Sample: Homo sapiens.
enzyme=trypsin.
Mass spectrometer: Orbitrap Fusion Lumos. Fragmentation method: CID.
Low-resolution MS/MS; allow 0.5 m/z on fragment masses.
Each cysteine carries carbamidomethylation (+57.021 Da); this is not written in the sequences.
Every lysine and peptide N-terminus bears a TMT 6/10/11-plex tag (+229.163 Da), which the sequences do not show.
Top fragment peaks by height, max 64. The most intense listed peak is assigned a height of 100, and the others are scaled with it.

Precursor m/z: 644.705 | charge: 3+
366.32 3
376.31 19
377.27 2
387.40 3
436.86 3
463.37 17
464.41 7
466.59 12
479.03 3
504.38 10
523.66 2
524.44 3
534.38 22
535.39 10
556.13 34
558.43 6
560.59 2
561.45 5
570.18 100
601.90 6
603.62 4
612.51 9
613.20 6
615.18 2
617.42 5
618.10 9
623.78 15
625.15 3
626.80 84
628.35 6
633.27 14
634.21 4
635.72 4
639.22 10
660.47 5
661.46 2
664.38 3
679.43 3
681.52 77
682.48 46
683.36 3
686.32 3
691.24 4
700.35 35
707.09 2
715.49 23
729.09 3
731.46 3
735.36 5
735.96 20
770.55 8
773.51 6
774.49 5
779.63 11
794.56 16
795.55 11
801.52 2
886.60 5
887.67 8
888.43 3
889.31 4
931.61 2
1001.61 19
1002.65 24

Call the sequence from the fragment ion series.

The neutral mass calculated from the precursor m/z 644.705 and charge 3+ is 1931.093 Da.

Start at 19.018 (water plus a proton) and follow the y series from the C-terminus:
y1 376.31: +357.29 = K(+229.16)
y2 463.37: +87.06 = S
y3 534.38: +71.01 = A
y4 681.52: +147.14 = F
y5 794.56: +113.04 = L/I
y6 931.61: +137.05 = H
Subtracting the last y ion from MH+: 1000.49 = an unread stretch

b-ion series, N-terminus onward, starting at 1.007 (a proton):
b? 660.47: +659.46 = an unread stretch
b? 773.51: +113.04 = L/I
b? 886.60: +113.09 = L/I
b? 1001.61: +115.01 = D

That gives <gap 659.46>LLDHLFASK; these steps do not settle the rest. Mass does not tell L from I, so L stands for either.

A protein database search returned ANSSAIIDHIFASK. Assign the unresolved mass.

- (+229.16)-ANSSA: calculated 659.344, observed 659.46
Its calculated mass is 1931.088 Da, and the precursor gives 1931.093.

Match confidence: 0.99
Peak labels: y1 = 376.31 | y1 isotope = 377.27 | y2 = 463.37 | y2 isotope = 464.41 | y6^2+ = 466.59 | y3 = 534.38 | y3 isotope = 535.39 | b9^2+ = 570.18 | b10^2+ = 626.80 | b5 = 660.47 | b5 isotope = 661.46 | y4 = 681.52 | b11^2+ = 700.35 | b6 = 773.51 | y5 = 794.56 | b7 = 886.60 | y6 = 931.61 | b8 = 1001.61